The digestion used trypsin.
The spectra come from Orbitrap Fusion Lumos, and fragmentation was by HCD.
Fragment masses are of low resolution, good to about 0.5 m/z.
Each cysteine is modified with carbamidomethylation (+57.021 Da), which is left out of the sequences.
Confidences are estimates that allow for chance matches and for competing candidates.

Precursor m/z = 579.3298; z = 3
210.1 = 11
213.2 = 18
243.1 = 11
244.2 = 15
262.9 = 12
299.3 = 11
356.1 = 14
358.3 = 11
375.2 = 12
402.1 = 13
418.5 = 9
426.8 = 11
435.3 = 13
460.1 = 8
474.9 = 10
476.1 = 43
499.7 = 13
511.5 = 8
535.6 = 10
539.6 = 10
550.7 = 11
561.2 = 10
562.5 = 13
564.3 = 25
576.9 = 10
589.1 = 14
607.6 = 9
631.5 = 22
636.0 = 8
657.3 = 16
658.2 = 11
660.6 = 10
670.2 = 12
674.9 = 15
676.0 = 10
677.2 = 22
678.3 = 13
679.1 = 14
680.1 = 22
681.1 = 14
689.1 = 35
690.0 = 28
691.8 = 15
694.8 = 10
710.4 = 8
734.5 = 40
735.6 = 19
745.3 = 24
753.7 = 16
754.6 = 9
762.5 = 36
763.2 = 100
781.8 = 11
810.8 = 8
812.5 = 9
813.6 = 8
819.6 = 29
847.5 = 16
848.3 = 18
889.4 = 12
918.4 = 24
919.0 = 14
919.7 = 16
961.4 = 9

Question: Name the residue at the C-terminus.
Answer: Arginine, R.

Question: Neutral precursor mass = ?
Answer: 1734.968 Da; that is (m/z − 1.00728) times 3.

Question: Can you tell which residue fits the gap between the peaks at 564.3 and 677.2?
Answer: The spacing comes out at 112.9. That corresponds to leucine or isoleucine (L/I), residue mass 113.1.

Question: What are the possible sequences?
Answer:
1) VLFDTNKAIGIEFIR (99%)

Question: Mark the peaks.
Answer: 435.3: y3 | 564.3: y4 | 677.2: y5 | 734.5: y6 | 847.5: y7 | 918.4: y8 | 460.1: y8^2 | 631.5: y11^2 | 689.1: y12^2 | 762.5: y13^2 | 213.2: b2 | 889.4: b8 | 781.8: b14^2 | 810.8: y14-NH3^2 | 735.6: y6 M+1

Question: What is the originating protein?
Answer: Glucose-methanol-choline oxidoreductase N-terminal domain-containing protein (chdh-1, Q18429), residues 260 to 274.

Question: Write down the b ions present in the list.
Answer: b2, b8 and b14.

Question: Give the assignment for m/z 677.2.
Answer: m/z: 677.2 | Ion: y5 | Description: the last 5 residues (IEFIR), charge 1+

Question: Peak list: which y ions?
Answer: y3, y4, y5, y6, y7, y8, y11, y12 and y13.